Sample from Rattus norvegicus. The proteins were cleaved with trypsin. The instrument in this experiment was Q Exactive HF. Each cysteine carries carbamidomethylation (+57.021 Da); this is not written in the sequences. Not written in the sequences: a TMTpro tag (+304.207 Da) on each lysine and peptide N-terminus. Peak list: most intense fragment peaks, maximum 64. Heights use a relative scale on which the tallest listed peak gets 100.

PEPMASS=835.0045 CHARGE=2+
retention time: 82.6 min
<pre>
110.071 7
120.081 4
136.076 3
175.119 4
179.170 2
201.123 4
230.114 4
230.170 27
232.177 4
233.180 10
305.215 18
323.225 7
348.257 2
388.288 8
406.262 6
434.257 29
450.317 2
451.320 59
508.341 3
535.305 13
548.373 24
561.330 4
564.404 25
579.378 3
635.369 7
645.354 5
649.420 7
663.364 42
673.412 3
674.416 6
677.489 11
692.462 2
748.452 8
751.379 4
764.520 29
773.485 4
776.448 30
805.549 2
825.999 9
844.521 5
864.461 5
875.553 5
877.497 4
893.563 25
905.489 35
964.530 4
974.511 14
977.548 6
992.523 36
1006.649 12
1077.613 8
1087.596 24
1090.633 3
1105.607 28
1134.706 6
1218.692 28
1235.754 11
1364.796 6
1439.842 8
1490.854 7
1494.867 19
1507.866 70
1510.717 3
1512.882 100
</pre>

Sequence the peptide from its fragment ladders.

The uncharged mass of the precursor at m/z 835.0045 (2+) is 1667.994 Da.

y ladder, starting at 19.018 for water plus a proton, read from the C-terminus:
y1 451.320: +432.302 = K(+304.21)
y2 564.404: +113.084 = L/I
y3 677.489: +113.085 = L/I
y4 764.520: +87.031 = S
y5 893.563: +129.043 = E
y6 1006.649: +113.086 = L/I
y7 1134.706: +128.057 = Q
y8 1235.754: +101.048 = T
Step from the final y ion to the whole peptide (MH+): 433.25 = E with the terminal +304.21

b series, reading in from the N-terminus, initial value a proton (1.007):
b1 434.257: +433.250 = E with the terminal +304.21
b2 535.305: +101.048 = T
b3 663.364: +128.059 = Q
b4 776.448: +113.084 = L/I
b5 905.489: +129.041 = E
b6 992.523: +87.034 = S
b7 1105.607: +113.084 = L/I
b8 1218.692: +113.085 = L/I
From: last b ion; to: whole peptide (MH+ - H2O); difference: 432.30 = K(+304.21)

Result: ETQIESLIK, 1667.995 Da (calculated). These steps cannot tell L from I.

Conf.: very high, 99%
Interpreted peaks:
201.123  int SL
230.114  int TQ
305.215  intact tag
406.262  a1
434.257  b1
451.320  y1
535.305  b2
564.404  y2
635.369  a3
645.354  b3-H2O
663.364  b3
677.489  y3
748.452  a4
764.520  y4
776.448  b4
825.999  prec-H2O++
875.553  y5-H2O
877.497  a5
893.563  y5
905.489  b5
964.530  a6
974.511  b6-H2O
992.523  b6
1006.649  y6
1077.613  a7
1087.596  b7-H2O
1105.607  b7
1134.706  y7
1218.692  b8
1235.754  y8